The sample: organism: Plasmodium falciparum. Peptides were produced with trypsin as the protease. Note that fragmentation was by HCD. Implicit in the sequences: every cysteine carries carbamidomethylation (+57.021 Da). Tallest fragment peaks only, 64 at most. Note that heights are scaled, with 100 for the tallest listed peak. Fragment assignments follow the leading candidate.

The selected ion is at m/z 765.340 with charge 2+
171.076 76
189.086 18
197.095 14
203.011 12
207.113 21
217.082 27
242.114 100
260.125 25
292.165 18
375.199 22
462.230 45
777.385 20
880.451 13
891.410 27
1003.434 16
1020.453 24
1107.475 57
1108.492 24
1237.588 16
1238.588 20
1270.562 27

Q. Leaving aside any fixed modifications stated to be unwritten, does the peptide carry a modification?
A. The answer is no.

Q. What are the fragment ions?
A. 171.076 is b2-H2O, 189.086 is b2, 217.082 is internal SE, 242.114 is b3-H2O, 260.125 is b3, 375.199 is y3, 462.230 is y4, 777.385 is y7, 891.410 is y8, 1003.434 is y9-NH3, 1020.453 is y9, 1107.475 is y10, 1270.562 is y11

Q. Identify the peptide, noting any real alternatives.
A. STAYSENSDISNNK (0.99)

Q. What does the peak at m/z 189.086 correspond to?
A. m/z 189.086 is labelled b2, which refers to the first 2 residues (ST), charge 1+.

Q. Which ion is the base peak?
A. m/z 242.114: b3-H2O, the first 3 residues (STA), charge 1+ after loss of water.

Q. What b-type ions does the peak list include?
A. b2 and b3.